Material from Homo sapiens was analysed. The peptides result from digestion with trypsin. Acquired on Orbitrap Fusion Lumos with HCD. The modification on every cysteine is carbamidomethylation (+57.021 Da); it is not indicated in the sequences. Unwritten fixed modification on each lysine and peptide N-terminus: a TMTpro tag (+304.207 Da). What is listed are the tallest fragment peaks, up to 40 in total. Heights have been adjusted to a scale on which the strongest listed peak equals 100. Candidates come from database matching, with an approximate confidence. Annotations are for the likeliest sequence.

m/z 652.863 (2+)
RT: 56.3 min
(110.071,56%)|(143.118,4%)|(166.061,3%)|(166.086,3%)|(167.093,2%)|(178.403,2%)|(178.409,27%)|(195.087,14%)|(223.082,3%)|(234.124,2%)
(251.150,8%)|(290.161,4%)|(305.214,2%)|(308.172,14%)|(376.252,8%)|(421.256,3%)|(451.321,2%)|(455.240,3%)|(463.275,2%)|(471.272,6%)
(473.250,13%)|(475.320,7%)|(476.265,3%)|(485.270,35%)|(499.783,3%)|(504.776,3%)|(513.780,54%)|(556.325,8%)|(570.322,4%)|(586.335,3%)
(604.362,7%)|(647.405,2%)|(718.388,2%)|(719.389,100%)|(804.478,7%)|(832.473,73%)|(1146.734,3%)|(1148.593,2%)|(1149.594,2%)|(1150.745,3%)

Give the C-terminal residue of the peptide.
Phenylalanine, written F.

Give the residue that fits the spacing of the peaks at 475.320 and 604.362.
The observed gap, 129.042, agrees with the residue mass of glutamate (E), 129.043.

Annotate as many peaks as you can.
imm. H (110.071) | y1 (166.086) | int(HG-CO) (167.093) | int(HG) (195.087) | int(IH) (251.150) | whole tag (305.214) | int(IHG) (308.172) | b1 (376.252) | int(IHGL) (421.256) | y4-H2O (455.240) | y4 (473.250) | b2 (475.320) | b6-H2O^2 (476.265) | b6^2 (485.270) | b7-H2O^2 (504.776) | b7^2 (513.780) | b8^2 (570.322) | y5 (586.335) | b3 (604.362) | b4 (719.389) | a5 (804.478) | b5 (832.473)

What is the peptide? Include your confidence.
1. AVEDIHGLF: 0.99

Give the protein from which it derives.
Eukaryotic translation initiation factor 3 subunit A (EIF3A, Q14152), residues 252 to 260.

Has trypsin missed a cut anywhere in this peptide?
None present.

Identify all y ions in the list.
y1, y4 and y5.